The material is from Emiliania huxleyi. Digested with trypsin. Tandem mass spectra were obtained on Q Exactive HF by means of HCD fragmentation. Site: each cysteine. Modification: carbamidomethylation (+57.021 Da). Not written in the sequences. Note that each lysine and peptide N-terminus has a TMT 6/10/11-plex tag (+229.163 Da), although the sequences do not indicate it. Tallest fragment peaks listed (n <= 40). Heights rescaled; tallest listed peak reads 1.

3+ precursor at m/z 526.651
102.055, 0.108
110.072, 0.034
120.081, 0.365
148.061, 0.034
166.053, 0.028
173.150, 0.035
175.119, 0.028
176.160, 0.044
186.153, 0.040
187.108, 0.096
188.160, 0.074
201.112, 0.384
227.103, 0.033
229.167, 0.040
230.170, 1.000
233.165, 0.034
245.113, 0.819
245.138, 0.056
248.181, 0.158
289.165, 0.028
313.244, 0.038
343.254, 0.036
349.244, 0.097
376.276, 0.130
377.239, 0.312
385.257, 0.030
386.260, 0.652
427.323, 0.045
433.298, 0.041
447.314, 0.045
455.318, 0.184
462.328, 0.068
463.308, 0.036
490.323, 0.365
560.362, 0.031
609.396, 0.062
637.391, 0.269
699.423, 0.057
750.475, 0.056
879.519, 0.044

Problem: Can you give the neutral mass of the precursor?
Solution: It comes to 1576.931 Da, via (m/z − 1.00728) × 3.

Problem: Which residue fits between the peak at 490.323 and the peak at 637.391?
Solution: The observed gap, 147.068, agrees with the residue mass of phenylalanine (F), 147.068.

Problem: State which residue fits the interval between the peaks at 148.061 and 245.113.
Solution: The spacing comes out at 97.052. That corresponds to proline (P), residue mass 97.053.

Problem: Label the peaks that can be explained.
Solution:
  148.061 y1 +E
  245.113 y2 +P
  699.423 y4 +PK
  377.239 b1 +F
  490.323 b2 +I
  637.391 b3 +F
  750.475 b4 +L
  879.519 b5 +E
  227.103 y2-H2O
  349.244 a1
  462.328 a2
  609.396 a3
  427.323 int(PK-CO)
  455.318 int(PK)
  102.055 E immonium
  120.081 F immonium
  230.170 tag ion

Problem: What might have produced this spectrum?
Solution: FIFLEPKPE, probability 0.99

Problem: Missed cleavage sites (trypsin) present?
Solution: The peptide contains none.